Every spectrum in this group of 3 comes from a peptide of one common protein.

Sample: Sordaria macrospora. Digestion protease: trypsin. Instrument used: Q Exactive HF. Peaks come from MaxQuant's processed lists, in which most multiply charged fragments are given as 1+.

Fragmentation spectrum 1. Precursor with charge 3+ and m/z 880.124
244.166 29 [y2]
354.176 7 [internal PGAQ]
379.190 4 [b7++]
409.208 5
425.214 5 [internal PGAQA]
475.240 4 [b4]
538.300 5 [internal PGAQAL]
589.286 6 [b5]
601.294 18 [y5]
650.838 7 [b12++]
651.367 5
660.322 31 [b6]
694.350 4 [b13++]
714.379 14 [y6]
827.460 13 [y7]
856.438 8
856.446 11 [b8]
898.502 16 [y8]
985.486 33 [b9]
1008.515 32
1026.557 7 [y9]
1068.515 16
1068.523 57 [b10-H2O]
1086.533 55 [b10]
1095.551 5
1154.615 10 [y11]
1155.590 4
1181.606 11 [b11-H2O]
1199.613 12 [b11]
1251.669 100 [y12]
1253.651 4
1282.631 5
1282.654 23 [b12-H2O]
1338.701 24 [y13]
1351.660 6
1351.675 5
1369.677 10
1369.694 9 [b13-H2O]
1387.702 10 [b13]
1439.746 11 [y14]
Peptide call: SLHHNAPVETITSPGAQALINQDPK
How sure: 0.99

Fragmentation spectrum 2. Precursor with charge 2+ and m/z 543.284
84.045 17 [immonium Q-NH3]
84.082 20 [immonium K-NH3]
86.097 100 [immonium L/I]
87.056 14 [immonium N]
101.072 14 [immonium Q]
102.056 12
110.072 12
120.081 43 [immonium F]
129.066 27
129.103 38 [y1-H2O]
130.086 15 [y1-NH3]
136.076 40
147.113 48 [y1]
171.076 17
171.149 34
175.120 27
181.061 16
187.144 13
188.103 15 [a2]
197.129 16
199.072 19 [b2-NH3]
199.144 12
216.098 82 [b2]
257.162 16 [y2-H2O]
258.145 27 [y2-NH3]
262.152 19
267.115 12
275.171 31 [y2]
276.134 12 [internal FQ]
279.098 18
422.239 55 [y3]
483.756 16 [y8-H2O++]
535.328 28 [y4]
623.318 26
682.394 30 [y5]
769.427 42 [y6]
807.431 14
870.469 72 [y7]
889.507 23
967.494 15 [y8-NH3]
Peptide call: TNTSFLFQK
How sure: 0.99

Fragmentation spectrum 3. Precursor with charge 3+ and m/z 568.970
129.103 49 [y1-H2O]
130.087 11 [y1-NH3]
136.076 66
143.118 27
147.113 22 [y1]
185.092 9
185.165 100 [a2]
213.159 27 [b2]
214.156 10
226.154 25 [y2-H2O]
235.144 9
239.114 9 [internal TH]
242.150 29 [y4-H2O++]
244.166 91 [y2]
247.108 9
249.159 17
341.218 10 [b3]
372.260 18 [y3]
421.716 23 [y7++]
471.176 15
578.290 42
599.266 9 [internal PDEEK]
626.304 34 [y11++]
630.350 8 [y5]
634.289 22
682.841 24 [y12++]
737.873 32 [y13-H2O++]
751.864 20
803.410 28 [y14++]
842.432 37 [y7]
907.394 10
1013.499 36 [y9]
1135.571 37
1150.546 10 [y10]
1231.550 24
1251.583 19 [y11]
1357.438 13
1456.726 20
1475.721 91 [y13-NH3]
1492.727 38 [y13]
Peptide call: VLQITHGNPDEEKPK
How sure: 0.99

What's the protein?
Uncharacterized protein (SMACR_08401, A0A8S8ZA57).

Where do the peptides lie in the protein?
TNTSFLFQK (124-132), VLQITHGNPDEEKPK (349-363), SLHHNAPVETITSPGAQALINQDPK (952-976).

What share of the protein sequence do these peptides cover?
The coverage comes to 49 of 1317 residues, or 4%.